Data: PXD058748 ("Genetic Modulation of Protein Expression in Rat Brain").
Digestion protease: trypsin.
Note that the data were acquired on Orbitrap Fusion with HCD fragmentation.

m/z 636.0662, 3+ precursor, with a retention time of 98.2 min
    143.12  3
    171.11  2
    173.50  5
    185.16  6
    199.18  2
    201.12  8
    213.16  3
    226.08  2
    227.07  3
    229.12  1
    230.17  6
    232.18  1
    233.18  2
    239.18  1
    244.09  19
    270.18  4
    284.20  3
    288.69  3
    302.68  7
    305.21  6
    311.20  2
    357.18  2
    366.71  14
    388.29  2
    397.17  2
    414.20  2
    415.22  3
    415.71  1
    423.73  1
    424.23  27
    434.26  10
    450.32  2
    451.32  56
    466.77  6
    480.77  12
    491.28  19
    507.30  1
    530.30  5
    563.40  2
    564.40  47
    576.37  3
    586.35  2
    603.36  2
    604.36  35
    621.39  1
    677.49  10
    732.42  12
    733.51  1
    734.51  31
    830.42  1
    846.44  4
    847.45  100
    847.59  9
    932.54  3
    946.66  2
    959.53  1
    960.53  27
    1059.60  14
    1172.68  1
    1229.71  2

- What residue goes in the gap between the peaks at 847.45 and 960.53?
  Gap of 113.08 observed, consistent with residue mass 113.08 for leucine or isoleucine (L/I).

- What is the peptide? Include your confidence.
  1) (+304.21)-EGLQDIVIGIIK(+304.21), 99%

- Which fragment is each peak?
  451.32  y1
564.40  y2
677.49  y3
734.51  y4
847.59  y5
946.66  y6
434.26  b1
491.28  b2
604.36  b3
732.42  b4
847.45  b5
960.53  b6
1059.60  b7
1172.68  b8
1229.71  b9
586.35  b3-H2O
830.42  b5-NH3
576.37  a3
932.54  a6
143.12  internal GL-CO
171.11  internal GL
185.16  internal IV-CO
201.12  internal DI-CO
213.16  internal IV
229.12  internal DI
244.09  internal QD
270.18  internal VIG
284.20  internal IGI
357.18  internal LQD
414.20  internal GLQD
305.21  whole tag